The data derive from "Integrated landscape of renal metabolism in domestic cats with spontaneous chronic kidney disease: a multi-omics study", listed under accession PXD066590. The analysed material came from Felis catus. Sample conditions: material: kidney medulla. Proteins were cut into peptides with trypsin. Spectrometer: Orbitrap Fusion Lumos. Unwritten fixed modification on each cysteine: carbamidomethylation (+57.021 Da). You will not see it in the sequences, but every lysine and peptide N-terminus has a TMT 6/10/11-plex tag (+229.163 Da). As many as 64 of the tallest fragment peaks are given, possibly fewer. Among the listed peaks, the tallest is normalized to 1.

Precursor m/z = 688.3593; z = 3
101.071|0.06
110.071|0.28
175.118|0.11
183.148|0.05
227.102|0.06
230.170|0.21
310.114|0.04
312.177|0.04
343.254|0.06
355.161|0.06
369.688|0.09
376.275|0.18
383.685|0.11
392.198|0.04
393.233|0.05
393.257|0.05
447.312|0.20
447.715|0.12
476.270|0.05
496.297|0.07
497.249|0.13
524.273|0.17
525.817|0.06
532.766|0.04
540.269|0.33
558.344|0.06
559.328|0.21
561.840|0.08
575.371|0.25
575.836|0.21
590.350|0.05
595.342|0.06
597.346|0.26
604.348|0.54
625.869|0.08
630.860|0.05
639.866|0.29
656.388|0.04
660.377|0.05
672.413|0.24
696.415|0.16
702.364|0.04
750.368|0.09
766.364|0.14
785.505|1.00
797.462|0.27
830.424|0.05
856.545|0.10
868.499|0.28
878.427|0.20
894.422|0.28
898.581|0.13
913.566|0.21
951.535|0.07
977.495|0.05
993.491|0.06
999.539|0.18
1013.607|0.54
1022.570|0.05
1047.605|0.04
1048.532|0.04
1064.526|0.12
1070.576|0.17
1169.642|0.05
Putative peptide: YM(+15.99)PEQVAMATVTALHR
Probability: 99%
Close rivals: none
Theoretical neutral mass: 2062.0543 Da; Explained intensity: 35%; Source protein: Fructose-bisphosphate aldolase (ALDOB, A0ABI7WN22); Protein's organism: Felis catus
Fragment matches:
- 175.118: y1 +R
- 312.177: y2 +H
- 496.297: y4 +AL
- 597.346: y5 +T
- 696.415: y6 +V
- 797.462: y7 +T
- 868.499: y8 +A
- 999.539: y9 +M
- 1070.576: y10 +A
- 1169.642: y11 +V
- 393.233: b1 +Y
- 540.269: b2 +M(+15.99)
- 766.364: b4 +PE
- 894.422: b5 +Q
- 993.491: b6 +V
- 1064.526: b7 +A
- 476.270: b2-CH4SO
- 702.364: b4-CH4SO
- 830.424: b5-CH4SO
- 355.161: int PEQ
- 101.071: immonium Q
- 110.071: immonium H
- 230.170: cleaved tag